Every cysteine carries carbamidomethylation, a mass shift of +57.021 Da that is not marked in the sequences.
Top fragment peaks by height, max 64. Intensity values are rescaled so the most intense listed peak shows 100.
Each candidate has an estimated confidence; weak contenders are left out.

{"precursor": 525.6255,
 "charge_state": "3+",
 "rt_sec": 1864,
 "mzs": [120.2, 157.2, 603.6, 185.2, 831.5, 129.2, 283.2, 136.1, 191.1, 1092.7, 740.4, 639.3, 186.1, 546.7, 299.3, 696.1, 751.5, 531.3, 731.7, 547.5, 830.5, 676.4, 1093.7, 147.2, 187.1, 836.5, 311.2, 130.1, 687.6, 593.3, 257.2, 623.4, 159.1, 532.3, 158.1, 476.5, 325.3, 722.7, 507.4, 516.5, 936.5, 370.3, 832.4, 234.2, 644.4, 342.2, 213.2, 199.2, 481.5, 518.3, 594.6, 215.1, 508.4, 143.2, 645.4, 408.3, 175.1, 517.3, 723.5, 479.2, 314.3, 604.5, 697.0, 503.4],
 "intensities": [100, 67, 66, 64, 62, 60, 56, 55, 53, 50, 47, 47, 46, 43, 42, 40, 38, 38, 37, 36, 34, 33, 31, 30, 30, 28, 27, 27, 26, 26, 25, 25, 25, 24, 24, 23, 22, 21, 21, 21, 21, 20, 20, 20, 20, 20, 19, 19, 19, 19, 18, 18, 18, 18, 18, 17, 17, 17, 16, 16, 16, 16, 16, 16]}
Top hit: LANALGGNIKFNQSK
Estimated probability: 99%
Next best: -
Mods: none | Elemental formula: C69H115N21O21 | Mass error: -1.9 ppm | Explained intensity: 42% | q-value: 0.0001 | Measured neutral mass: 1573.855 Da | Stretches of unproven order: G7-I9, F11-Q13
Labelled peaks:
147.2: y1
234.2: y2
623.4: y5
751.5: y6
518.3: y9^2
1092.7: y10
546.7: y10^2
603.6: y11^2
639.3: y12^2
696.1: y13^2
731.7: y14^2
185.2: b2
370.3: b4
129.2: y1-H2O
594.6: y11-H2O^2
157.2: a2
342.2: a4
299.3: b7^2 or b3
120.2: immonium F
1093.7: y10 M+1

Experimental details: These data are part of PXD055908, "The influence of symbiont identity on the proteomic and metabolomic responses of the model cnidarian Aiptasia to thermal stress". Derived from Exaiptasia diaphana. Conditions of this sample: material: host tissue fraction (symbionts removed). Enzyme used for proteolysis: trypsin. Fragmentation by HCD; spectra measured on Orbitrap Fusion Lumos. Expect fragment mass errors of up to 0.5 m/z.